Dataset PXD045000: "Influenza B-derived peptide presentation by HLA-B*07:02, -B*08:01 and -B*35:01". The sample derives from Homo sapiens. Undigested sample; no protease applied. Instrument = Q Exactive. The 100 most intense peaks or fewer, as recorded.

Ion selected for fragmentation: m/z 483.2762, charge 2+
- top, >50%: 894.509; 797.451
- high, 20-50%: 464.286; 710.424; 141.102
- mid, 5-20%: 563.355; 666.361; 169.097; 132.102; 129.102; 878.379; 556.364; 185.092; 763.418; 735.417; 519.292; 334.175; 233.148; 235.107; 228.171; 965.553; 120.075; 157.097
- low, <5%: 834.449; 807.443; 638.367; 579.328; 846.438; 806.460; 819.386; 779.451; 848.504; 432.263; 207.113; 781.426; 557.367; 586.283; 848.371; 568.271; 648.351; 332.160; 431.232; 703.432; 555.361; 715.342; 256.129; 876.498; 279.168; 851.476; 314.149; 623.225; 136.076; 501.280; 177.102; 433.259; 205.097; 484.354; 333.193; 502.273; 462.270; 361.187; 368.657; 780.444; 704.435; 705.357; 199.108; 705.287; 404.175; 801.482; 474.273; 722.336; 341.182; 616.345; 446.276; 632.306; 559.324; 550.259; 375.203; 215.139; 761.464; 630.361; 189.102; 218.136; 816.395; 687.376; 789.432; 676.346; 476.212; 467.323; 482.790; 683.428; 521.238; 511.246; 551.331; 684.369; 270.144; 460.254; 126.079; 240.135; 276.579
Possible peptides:
#1 APSFVKGFL, probability 99%
Calculated mass: 964.5382 Da; Error: -0.4 ppm; Backbone bonds with an ion: 8 of 8; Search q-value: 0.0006; Protein's organism: Homo sapiens; Observed mass: 964.538 Da; Residues the ladder does not order: none
Ions assigned: y8 894.509; y7 797.451; y4 464.286; y6 710.424; a2 141.102; y5 563.355; b2 169.097; y1 132.102; internal PS 185.092; internal SFV 334.175; internal SF 235.107; internal VK 228.171; internal PS-CO 157.097; b8 834.449; a8 806.460; y7-H2O 779.451; internal FVKG 432.263; internal SF-CO 207.113; internal PSF 332.160; internal PSFV 431.232; b3 256.129; y8-H2O 876.498; y2 279.168; internal PSF-H2O 314.149; internal GF-CO 177.102; internal GF 205.097; internal KGF 333.193; internal SFVK 462.270; p-H2O++ 474.273; internal PSFVKG 616.345; y4-H2O 446.276; internal PSFVK 559.324; b6 630.361; b7 687.376